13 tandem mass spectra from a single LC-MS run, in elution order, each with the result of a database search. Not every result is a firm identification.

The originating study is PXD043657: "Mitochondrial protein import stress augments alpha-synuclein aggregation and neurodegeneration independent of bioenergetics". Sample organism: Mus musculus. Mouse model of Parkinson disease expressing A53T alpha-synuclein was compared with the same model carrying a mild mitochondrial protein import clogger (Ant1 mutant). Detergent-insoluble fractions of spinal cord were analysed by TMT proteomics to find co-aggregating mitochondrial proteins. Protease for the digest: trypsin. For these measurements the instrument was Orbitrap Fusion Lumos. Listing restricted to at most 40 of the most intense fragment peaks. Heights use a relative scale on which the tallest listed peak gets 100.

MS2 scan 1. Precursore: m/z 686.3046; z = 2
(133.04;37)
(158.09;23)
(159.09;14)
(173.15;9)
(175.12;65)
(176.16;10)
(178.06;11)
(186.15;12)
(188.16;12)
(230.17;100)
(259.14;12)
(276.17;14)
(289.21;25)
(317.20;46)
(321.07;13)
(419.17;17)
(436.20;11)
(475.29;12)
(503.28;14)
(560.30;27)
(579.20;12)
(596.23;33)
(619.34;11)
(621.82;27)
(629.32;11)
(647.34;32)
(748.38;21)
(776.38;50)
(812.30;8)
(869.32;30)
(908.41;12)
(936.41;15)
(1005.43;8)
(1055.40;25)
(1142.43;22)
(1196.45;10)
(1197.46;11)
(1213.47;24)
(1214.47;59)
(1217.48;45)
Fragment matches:
* 175.12 = y1 +R
* 276.17 = y2 +T
* 436.20 = y3 +C[Carbamidomethyl]
* 596.23 = y4 +C[Carbamidomethyl]
* 812.30 = y6 +SE
* 869.32 = y7 +G
* 1055.40 = y8 +W
* 317.20 = b1 +[TMT6plex]-S
* 503.28 = b2 +W
* 560.30 = b3 +G
* 647.34 = b4 +S
* 776.38 = b5 +E
* 936.41 = b6 +C[Carbamidomethyl]
* 158.09 = y1-NH3
* 259.14 = y2-NH3
* 419.17 = y3-NH3
* 579.20 = y4-NH3
* 629.32 = b4-H2O
* 289.21 = a1
* 475.29 = a2
* 619.34 = a4
* 748.38 = a5
* 908.41 = a6
* 321.07 = internal C[Carbamidomethyl]C[Carbamidomethyl]
* 133.04 = imm(C(cam))
* 159.09 = imm(W)
* 230.17 = intact tag
Assignment: [TMT6plex]-SWGSEC[Carbamidomethyl]C[Carbamidomethyl]TR
Reliability: 0.99
Share of listed intensity explained: 73% | Bonds covered: 8 of 8 | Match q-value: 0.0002 | Specificity: one end was not made by the enzyme

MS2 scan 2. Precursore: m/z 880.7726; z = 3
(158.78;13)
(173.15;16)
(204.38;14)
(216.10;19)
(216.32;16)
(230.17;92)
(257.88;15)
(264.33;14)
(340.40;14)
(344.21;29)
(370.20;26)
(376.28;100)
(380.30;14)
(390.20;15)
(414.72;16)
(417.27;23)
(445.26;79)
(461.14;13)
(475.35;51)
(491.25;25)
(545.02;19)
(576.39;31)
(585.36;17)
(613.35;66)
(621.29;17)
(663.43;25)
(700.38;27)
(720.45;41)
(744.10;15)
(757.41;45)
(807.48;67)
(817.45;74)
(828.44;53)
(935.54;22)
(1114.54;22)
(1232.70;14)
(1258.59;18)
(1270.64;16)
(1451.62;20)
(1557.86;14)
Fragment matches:
* 376.28 = y1 +K[TMT6plex]
* 475.35 = y2 +V
* 576.39 = y3 +T
* 663.43 = y4 +S
* 720.45 = y5 +G
* 807.48 = y6 +S
* 935.54 = y7 +Q
* 344.21 = b1 +[TMT6plex]-N
* 445.26 = b2 +T
* 613.35 = b4 +PA
* 700.38 = b5 +S
* 757.41 = b6 +G
* 828.44 = b7 +A
* 1114.54 = b10 +NGD
* 1258.59 = b12 +GS
* 417.27 = a2
* 585.36 = a4
* 216.10 = internal SQ
* 230.17 = intact tag
Assignment: [TMT6plex]-NTPASGANGDGSMSQTQSGSTVK[TMT6plex]
Reliability: 0.99
Share of listed intensity explained: 68% | Bonds covered: 15 of 22 | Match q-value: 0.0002 | Specificity: one end was not made by the enzyme

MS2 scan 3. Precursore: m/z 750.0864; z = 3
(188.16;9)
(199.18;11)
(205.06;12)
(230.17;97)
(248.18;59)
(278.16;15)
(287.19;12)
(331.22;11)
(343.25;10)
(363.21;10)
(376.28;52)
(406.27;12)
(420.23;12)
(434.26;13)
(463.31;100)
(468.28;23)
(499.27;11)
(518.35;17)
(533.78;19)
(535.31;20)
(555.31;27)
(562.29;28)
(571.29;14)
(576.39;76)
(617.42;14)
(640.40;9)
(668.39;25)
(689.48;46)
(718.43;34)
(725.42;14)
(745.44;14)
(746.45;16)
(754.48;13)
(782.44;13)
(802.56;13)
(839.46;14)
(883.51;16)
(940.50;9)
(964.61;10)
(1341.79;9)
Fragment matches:
* 376.28 = y1 +K[TMT6plex]
* 463.31 = y2 +S
* 576.39 = y3 +I
* 689.48 = y4 +L
* 802.56 = y5 +L
* 331.22 = b1 +[TMT6plex]-T
* 468.28 = b2 +H
* 555.31 = b3 +S
* 278.16 = b3 2+
* 668.39 = b4 +L
* 725.42 = b5 +G
* 363.21 = b5 2+
* 782.44 = b6 +G
* 839.46 = b7 +G
* 420.23 = b7 2+
* 940.50 = b8 +T
* 499.27 = b9 2+ +G
* 571.29 = b11 2+ +SG
* 533.78 = b10-H2O 2+
* 562.29 = b11-H2O 2+
* 640.40 = a4
* 205.06 = internal GM[Oxidation]
* 230.17 = intact tag
Assignment: [TMT6plex]-THSLGGGTGSGM[Oxidation]GTLLISK[TMT6plex]
Reliability: 0.99
Share of listed intensity explained: 69% | Bonds covered: 15 of 18 | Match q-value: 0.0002 | Specificity: one end was not made by the enzyme

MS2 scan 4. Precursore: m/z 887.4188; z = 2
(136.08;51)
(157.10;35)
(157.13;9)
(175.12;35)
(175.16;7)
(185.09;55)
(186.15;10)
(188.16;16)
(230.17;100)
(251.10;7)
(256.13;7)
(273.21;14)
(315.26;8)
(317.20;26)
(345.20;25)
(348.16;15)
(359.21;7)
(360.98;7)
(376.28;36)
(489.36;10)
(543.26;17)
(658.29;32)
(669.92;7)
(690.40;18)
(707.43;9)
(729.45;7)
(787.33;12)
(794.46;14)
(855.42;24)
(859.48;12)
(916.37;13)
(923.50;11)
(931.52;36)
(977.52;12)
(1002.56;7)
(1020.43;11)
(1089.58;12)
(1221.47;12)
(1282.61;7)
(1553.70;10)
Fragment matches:
* 376.28 = y1 +K[TMT6plex]
* 489.36 = y2 +I
* 707.43 = y3 +W[Dioxidation]
* 794.46 = y4 +S
* 923.50 = y5 +E
* 1282.61 = y8 +DDE
* 345.20 = b1 +[TMT6plex]-D
* 690.40 = y3-NH3
* 543.26 = b3-CH4SO
* 658.29 = b4-CH4SO
* 787.33 = b5-CH4SO
* 916.37 = b6-CH4SO
* 1221.47 = b8-CH4SO
* 317.20 = a1
* 855.42 = precursor-CH4SO 2+
* 230.17 = intact tag
Assignment: [TMT6plex]-DM[Oxidation]DDEESW[Dioxidation]IK[TMT6plex]
Reliability: 0.90
Share of listed intensity explained: 48% | Bonds covered: 7 of 9 | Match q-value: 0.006

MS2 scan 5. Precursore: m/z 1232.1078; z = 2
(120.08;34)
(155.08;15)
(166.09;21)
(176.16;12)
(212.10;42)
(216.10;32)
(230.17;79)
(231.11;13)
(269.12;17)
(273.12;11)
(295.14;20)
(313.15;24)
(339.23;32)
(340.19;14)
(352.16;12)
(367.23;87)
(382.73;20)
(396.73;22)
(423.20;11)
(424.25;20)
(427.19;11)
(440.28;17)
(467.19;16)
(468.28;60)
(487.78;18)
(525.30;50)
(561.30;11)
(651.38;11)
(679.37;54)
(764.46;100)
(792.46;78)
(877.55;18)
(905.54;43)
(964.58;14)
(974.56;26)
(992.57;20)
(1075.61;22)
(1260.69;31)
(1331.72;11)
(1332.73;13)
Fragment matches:
* 166.09 = y1 +F
* 313.15 = y2 +F
* 367.23 = b1 +[TMT6plex]-H
* 468.28 = b2 +T
* 525.30 = b3 +G
* 679.37 = b5 +PG
* 792.46 = b6 +I
* 905.54 = b7 +L
* 992.57 = b8 +S
* 423.20 = y3-H2O
* 974.56 = b8-H2O
* 1075.61 = b9-CH4SO
* 1260.69 = b11-CH4SO
* 1331.72 = b12-CH4SO
* 339.23 = a1
* 440.28 = a2
* 651.38 = a5
* 764.46 = a6
* 877.55 = a7
* 964.58 = a8
* 155.08 = internal GP
* 212.10 = internal PN
* 216.10 = internal NT
* 269.12 = internal GPN
* 273.12 = internal TNG
* 427.19 = internal PNTN
* 120.08 = imm(F)
* 230.17 = intact tag
* 1332.73 = b12-CH4SO isotope
Assignment: [TMT6plex]-HTGPGILSM[Oxidation]ANAGPNTNGSQFF
Reliability: 0.70
Alternative assignments: [TMT6plex]-HTGPGILSMANAGP[Oxidation]NTNGSQFF (0.20)

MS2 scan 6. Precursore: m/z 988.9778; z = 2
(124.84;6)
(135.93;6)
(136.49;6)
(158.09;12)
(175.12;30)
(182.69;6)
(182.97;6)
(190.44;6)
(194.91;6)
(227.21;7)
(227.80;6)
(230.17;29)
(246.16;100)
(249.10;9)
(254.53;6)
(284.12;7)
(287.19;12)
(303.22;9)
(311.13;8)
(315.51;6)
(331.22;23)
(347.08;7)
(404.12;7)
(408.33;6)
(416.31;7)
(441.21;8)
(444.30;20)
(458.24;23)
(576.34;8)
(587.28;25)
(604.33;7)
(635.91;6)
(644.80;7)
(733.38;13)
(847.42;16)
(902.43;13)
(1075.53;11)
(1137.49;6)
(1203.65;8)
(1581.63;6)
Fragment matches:
* 175.12 = y1 +R
* 246.16 = y2 +A
* 458.24 = y4 +PD
* 587.28 = y5 +E
* 902.43 = y8 +SLD
* 331.22 = b1 +[TMT6plex]-T
* 444.30 = b2 +L
* 604.33 = b3 +C[Carbamidomethyl]
* 733.38 = b4 +E
* 847.42 = b5 +N
* 1075.53 = b7 +LD
* 158.09 = y1-NH3
* 441.21 = y4-NH3
* 303.22 = a1
* 416.31 = a2
* 576.34 = a3
* 284.12 = internal PDA
* 404.12 = internal C[Carbamidomethyl]EN
* 230.17 = intact tag
Assignment: [TMT6plex]-TLC[Carbamidomethyl]ENLDSLDEPDAR
Reliability: 0.99
Share of listed intensity explained: 72% | Bonds covered: 10 of 14 | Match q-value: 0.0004 | Specificity: one end was not made by the enzyme

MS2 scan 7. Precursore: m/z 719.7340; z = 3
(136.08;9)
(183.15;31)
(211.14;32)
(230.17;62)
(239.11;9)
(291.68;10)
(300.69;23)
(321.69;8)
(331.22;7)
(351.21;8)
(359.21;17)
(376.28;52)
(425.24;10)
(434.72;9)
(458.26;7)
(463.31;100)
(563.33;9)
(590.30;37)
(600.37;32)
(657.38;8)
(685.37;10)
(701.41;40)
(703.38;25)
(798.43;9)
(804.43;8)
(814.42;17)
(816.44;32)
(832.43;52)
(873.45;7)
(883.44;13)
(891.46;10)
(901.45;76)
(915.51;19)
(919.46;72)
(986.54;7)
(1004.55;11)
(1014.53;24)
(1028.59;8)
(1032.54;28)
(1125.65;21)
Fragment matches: no ion series assigned
Assignment: not identified

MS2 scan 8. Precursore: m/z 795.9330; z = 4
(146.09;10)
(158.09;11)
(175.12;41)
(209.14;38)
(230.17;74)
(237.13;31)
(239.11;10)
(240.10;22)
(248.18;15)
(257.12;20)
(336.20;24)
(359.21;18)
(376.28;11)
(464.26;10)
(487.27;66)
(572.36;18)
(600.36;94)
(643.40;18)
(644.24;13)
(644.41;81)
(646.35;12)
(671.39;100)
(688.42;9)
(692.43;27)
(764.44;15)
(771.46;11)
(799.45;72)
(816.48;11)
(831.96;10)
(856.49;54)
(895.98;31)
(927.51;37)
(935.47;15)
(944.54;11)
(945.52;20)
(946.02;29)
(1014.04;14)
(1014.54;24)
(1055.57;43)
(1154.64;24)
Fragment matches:
* 175.12 = y1 +R
* 644.41 = y6
* 856.49 = y8 +PD
* 692.43 = y11 2+ +VAK[TMT6plex]
* 895.98 = y14 2+ +EM[Dioxidation]D
* 945.52 = y15 2+ +V
* 1014.04 = y16 2+ +H
* 359.21 = b1 +[TMT6plex]-E
* 487.27 = b2 +Q
* 600.36 = b3 +L
* 671.39 = b4 +A
* 799.45 = b5 +Q
* 927.51 = b6 +Q
* 1055.57 = b7 +Q
* 1154.64 = b8 +V
* 646.35 = b9 2+ +H
* 158.09 = y1-NH3
* 572.36 = a3
* 643.40 = a4
* 771.46 = a5
* 209.14 = internal VH-CO
* 237.13 = internal VH
* 257.12 = internal QQ
* 336.20 = internal VHV
* 464.26 = internal QVHV
* 230.17 = intact tag
* 946.02 = y15 2+ isotope
* 1014.54 = y16 2+ isotope
Assignment: [TMT6plex]-EQLAQQQVHVEM[Dioxidation]DVAK[TMT6plex]PDLTAALR
Reliability: 0.85
Share of listed intensity explained: 87% | Bonds covered: 14 of 23 | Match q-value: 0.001

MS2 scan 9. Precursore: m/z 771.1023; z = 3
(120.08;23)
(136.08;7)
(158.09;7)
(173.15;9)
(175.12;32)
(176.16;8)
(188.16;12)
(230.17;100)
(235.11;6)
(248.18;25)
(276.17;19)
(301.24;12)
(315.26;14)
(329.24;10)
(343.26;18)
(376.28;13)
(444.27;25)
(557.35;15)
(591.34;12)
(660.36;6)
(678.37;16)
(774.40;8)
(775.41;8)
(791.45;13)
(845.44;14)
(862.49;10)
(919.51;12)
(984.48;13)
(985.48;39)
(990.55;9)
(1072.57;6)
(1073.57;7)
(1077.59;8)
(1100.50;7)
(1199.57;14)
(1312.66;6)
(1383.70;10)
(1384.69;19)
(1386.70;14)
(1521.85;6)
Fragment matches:
* 175.12 = y1 +R
* 276.17 = y2 +T
* 329.24 = b1 +[TMT6plex]-V
* 444.27 = b2 +D
* 591.34 = b3 +F
* 678.37 = b4 +S
* 791.45 = b5 +L
* 862.49 = b6 +A
* 919.51 = b7 +G
* 990.55 = b8 +A
* 158.09 = y1-NH3
* 1077.59 = y7-NH3
* 660.36 = b4-H2O
* 301.24 = a1
* 120.08 = imm(F)
* 230.17 = intact tag
Assignment: [TMT6plex]-VDFSLAGALNAGFK[TMT6plex]E[Carbamidomethyl]TR
Reliability: 0.70

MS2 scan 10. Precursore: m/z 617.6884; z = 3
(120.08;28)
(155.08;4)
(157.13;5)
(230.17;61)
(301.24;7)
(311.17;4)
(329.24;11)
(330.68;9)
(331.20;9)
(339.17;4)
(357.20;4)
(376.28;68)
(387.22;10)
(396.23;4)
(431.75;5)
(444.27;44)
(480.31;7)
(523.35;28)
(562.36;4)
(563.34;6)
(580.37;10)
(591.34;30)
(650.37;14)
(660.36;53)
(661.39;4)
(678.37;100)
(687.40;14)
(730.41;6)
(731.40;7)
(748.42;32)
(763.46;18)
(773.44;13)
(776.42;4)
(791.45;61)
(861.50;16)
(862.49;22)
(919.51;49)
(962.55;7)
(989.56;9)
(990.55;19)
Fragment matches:
* 376.28 = y1 +K[TMT6plex]
* 523.35 = y2 +F
* 580.37 = y3 +G
* 748.42 = y5 +N[Ammonia-loss]A
* 861.50 = y6 +L
* 989.56 = y8 +GA
* 329.24 = b1 +[TMT6plex]-V
* 444.27 = b2 +D
* 591.34 = b3 +F
* 678.37 = b4 +S
* 791.45 = b5 +L
* 862.49 = b6 +A
* 919.51 = b7 +G
* 990.55 = b8 +A
* 562.36 = y3-H2O
* 731.40 = y5-NH3
* 660.36 = b4-H2O
* 773.44 = b5-H2O
* 301.24 = a1
* 563.34 = a3
* 650.37 = a4
* 763.46 = a5
* 962.55 = a8
* 339.17 = internal GALN[Ammonia-loss]
* 120.08 = imm(F)
* 230.17 = intact tag
Assignment: [TMT6plex]-VDFSLAGALN[Ammonia-loss]AGFK[TMT6plex]
Reliability: 0.75

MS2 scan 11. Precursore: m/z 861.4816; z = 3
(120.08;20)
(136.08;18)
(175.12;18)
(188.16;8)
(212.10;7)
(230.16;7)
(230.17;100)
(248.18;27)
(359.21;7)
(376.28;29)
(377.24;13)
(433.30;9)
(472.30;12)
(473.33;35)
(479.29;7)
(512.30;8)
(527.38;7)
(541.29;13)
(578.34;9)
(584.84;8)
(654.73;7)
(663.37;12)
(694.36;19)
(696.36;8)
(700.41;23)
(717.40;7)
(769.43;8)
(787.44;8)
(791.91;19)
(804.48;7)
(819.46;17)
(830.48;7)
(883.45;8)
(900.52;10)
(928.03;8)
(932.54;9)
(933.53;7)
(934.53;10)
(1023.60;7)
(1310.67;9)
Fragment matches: no ion series assigned
Assignment: unassigned

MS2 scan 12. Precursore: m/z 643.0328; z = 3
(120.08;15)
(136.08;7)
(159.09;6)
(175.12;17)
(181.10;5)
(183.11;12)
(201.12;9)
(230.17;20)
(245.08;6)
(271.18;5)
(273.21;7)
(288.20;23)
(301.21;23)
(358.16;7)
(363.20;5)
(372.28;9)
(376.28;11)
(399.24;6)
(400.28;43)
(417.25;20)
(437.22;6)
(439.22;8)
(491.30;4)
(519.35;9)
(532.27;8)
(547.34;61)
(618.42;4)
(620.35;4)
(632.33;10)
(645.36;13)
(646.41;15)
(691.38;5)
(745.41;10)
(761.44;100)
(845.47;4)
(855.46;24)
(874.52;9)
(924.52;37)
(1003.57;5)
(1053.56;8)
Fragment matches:
* 175.12 = y1 +R
* 288.20 = y2 +I
* 417.25 = y3 +E
* 532.27 = y4 +D
* 645.36 = y5 +I
* 924.52 = y8 +PT[Dehydrated]V
* 1053.56 = y9 +E
* 301.21 = b1 +[TMT6plex]-A
* 400.28 = b2 +V
* 547.34 = b3 +F
* 646.41 = b4 +V
* 761.44 = b5 +D
* 874.52 = b6 +L
* 1003.57 = b7 +E
* 271.18 = y2-NH3
* 399.24 = y3-H2O
* 632.33 = y11-H2O 2+
* 273.21 = a1
* 372.28 = a2
* 519.35 = a3
* 618.42 = a4
* 181.10 = internal PT[Dehydrated]
* 183.11 = internal T[Dehydrated]V
* 245.08 = internal DE
* 358.16 = internal DLE
* 120.08 = imm(F)
* 230.17 = intact tag
Assignment: [TMT6plex]-AVFVDLEPT[Dehydrated]VIDEIR
Reliability: 0.75

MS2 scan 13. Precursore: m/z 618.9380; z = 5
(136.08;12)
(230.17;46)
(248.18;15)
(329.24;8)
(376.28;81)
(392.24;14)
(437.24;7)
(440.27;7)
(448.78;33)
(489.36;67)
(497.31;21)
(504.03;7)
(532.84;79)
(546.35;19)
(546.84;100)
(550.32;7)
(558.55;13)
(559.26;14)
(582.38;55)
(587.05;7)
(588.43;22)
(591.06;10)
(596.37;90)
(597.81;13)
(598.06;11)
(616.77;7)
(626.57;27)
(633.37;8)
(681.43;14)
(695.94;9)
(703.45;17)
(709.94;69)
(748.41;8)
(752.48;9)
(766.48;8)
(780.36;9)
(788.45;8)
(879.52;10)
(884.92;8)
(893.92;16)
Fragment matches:
* 376.28 = y1 +K[TMT6plex]
* 489.36 = y2 +I
* 588.43 = y3 +V
* 703.45 = y4 +D
* 559.26 = y7 2+ +C[Carbamidomethyl]SE[Cation:Ca]
* 616.77 = y8 2+ +D
* 780.36 = y11 2+ +LDV
* 893.92 = y14 2+ +GGL
* 329.24 = b1 +[TMT6plex]-V
* 392.24 = b5 2+
* 448.78 = b6 2+ +L
* 497.31 = b7 2+ +P
* 546.84 = b8 2+ +V
* 596.37 = b9 2+ +V
* 681.43 = b11 2+ +IG
* 709.94 = b12 2+ +G
* 766.48 = b13 2+ +L
* 884.92 = y14-H2O 2+
* 879.52 = b6-NH3
* 440.27 = b6-NH3 2+
* 230.17 = intact tag
Assignment: [TMT6plex]-VNPSRLPVVIGGLLDVDC[Carbamidomethyl]SEDVIK[TMT6plex] and a calcium ion in place of two protons (+37.947 Da), position not fixed by the fragments
Reliability: 0.90